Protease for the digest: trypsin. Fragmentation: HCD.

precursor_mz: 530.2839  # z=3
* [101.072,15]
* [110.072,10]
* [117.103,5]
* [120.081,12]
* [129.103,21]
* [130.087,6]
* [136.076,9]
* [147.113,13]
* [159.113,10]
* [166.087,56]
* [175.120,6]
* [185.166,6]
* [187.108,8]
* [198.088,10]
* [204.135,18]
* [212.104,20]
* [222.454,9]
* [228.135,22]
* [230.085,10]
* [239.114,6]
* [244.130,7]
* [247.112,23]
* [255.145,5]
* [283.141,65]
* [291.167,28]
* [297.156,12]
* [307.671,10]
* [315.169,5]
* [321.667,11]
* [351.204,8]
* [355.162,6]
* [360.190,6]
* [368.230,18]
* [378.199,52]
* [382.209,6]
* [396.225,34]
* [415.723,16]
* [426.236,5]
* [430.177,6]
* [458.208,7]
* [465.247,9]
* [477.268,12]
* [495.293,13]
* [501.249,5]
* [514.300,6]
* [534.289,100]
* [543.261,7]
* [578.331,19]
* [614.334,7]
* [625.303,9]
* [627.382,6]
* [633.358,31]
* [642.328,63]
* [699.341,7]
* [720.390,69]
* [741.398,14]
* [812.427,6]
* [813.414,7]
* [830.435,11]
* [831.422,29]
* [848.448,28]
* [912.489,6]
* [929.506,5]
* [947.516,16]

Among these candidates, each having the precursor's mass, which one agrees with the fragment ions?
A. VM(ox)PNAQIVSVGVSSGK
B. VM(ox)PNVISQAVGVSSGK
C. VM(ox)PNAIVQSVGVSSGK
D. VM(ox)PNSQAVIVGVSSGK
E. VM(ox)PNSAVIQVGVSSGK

The answer is C, VM(ox)PNAIVQSVGVSSGK.

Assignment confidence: near certain, 99%
Ions assigned:
- immonium Q, 101.07
- y1-H2O, 129.10
- y1-NH3, 130.09
- y1, 147.11
- y2-NH3, 187.11
- y2, 204.14
- int PN, 212.10
- int VQ, 228.14
- int SVG, 244.13
- b2, 247.11
- int PNA, 283.14
- y3, 291.17
- int VQS-H2O, 297.16
- int VQS, 315.17
- y4-H2O, 360.19
- y4, 378.20
- int PNAI, 396.23
- y9-H2O++, 415.72
- int M(ox)PNA, 430.18
- b4, 458.21
- b5-CH4SO, 465.25
- y5, 477.27
- int PNAIV, 495.29
- y6, 534.29
- b6-CH4SO, 578.33
- y13-H2O++, 614.33
- b6-NH3, 625.30
- y7, 633.36
- b6, 642.33
- y8, 720.39
- b7, 741.40
- y9-H2O, 830.44
- y9-NH3, 831.42
- y9, 848.45
- y10-H2O, 929.51
- y10, 947.52